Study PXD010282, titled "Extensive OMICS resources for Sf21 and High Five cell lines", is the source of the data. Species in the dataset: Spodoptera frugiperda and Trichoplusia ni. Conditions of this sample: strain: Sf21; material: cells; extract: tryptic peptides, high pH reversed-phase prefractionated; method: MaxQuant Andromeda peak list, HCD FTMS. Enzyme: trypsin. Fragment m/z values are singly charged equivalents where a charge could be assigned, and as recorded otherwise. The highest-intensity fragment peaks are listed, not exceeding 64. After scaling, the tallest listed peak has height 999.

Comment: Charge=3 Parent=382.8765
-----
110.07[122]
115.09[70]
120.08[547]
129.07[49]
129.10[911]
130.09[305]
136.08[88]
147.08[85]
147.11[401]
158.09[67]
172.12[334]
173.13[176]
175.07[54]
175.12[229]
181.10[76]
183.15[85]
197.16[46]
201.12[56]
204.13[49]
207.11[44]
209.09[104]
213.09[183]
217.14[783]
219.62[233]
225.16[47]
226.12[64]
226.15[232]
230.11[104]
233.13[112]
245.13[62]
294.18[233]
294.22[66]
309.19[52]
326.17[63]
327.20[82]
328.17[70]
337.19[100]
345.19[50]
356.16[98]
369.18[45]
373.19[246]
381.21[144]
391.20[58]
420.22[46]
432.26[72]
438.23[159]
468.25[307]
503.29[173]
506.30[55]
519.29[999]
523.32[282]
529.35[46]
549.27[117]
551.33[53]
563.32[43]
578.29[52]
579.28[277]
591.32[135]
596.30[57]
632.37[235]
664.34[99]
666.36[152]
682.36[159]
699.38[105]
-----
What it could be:
1. PKPDIQSSFK	0.99
Molecular formula: C52H83N13O16
Matched intensity: 37%
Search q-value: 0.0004
Residues the ladder does not order: P1-K2, P3-D4
Fragment annotation: 120.08 Imm-F | 129.10 y(1)-H2O+ | 130.09 y(1)-NH3+ | 147.11 y(1)+ | 219.62 b(4)++ | 226.15 b(2)+ | 294.18 y(2)+ | 326.17 PDI internal | 381.21 y(3)+ | 420.22 b(4)-H2O+ | 438.23 b(4)+ | 468.25 y(4)+ | 578.29 y(5)-H2O+ | 579.28 y(5)-NH3+ | 596.30 y(5)+